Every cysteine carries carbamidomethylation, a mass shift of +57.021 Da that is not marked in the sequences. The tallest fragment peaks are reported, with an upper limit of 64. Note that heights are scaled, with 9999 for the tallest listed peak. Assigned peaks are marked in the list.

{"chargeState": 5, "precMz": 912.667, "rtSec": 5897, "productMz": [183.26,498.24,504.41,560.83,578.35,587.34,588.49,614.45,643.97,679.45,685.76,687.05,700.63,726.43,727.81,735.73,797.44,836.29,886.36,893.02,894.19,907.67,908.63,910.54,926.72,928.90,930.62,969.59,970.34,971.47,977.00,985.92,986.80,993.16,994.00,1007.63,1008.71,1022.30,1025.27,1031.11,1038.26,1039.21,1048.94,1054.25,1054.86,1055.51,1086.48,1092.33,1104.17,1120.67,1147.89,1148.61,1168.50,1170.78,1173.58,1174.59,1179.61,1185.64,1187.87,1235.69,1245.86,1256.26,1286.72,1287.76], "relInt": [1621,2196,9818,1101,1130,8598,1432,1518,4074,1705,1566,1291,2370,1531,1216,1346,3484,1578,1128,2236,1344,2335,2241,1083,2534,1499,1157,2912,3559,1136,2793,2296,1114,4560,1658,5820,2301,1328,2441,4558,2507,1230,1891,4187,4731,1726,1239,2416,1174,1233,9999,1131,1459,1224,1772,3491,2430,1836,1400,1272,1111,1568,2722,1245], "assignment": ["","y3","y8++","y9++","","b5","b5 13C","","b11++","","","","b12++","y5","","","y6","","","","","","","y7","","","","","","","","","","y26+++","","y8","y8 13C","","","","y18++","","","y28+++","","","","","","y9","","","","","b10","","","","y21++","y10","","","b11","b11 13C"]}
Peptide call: IADRMEDNLDLIALAETWDNGKPIRETTAADIPLAIDHWR
Chance of being right: 0.90
Modifications: none
Formula: C200H316N56O64S
Intensity explained: 42%
Protein match: Aldehyde dehydrogenase (aldA, A0A1S1P1Q5)
Position in protein: 88-127
Observed mass: 4558.299 Da

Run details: The sample material stems from Methylorubrum extorquens PA1. Conditions of this sample: strain: PA1; material: bacterial cells. Digestion of the proteins employed trypsin. Fragmentation was carried out by HCD, with Orbitrap Fusion as the instrument. Fragments were measured at unit resolution, so match them within 0.5 m/z.